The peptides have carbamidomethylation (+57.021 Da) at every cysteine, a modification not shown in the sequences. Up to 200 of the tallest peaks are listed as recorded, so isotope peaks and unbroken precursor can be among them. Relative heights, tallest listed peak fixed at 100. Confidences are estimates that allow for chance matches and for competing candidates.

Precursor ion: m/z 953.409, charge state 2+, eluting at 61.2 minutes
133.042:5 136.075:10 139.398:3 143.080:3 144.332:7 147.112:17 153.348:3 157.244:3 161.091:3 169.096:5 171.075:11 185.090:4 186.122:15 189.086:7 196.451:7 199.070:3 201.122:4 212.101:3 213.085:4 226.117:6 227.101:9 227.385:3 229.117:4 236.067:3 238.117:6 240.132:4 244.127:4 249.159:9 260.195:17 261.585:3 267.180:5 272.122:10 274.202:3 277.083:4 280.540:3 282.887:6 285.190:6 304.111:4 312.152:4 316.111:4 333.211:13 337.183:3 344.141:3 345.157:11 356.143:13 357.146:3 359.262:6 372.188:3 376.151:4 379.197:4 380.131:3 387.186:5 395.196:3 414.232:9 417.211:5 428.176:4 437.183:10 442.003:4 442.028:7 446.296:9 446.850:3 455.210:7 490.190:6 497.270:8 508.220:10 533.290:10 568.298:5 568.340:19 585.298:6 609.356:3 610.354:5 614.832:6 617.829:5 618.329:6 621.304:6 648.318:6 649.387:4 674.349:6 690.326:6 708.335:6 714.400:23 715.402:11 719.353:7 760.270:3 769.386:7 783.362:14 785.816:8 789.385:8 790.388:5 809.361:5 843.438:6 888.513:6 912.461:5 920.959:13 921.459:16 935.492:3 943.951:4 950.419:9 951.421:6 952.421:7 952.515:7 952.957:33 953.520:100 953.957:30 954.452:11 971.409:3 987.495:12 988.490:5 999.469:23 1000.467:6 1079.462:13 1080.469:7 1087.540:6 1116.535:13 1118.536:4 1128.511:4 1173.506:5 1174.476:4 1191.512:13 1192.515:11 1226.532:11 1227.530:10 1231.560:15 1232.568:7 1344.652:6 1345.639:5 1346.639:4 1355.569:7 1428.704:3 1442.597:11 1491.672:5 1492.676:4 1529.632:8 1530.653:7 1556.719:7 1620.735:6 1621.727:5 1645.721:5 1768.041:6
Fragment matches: y1 = 147.112, y2 = 260.195, y5 = 533.290, y6 = 648.318, y7 = 719.353, y9 = 950.419, y10 = 1079.462, y11 = 1226.532, y12 = 1355.569, y13 = 1442.597, y14 = 1529.632, b2 = 189.086, b2-H2O = 171.075, b3-H2O = 272.122, a2 = 161.091, imm. C(cam) = 133.042, y9 M+1 = 951.421, y10 M+1 = 1080.469, y11 M+1 = 1227.530
First choice: STTSSSEFECAADGSELK, secure, 99%
Bond coverage: 12 of 17
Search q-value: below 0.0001
Source protein: Microtubule-associated protein futsch-like (LOC115570066, A0A671YP83)
Residues: 238-255
Neutral mass: 1904.803 Da
Order not shown by the fragments: S1-T2, T3-S4, C10-A11, G14-E16
Apparently also in the isolation window: GKVEM[+15.9949]IDEGSEPEEVIK [z=2] - b2 = 186.122, b3 = 285.190, y3 = 359.262, b4 = 414.232, b6 = 674.349, y6 = 714.400, y7 = 843.438, y9 = 987.495, y10 = 1116.535, b11 = 1191.512, y11 = 1231.560, y12 = 1344.652, y13 = 1491.672, b15 = 1645.721

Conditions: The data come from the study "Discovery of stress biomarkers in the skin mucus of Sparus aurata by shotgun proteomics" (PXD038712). Taxon: Sparus aurata. Sample details: material: skin mucus; treatment: repeated net-handling. Peptides were produced with trypsin as the protease. The mass spectrometer was Q Exactive.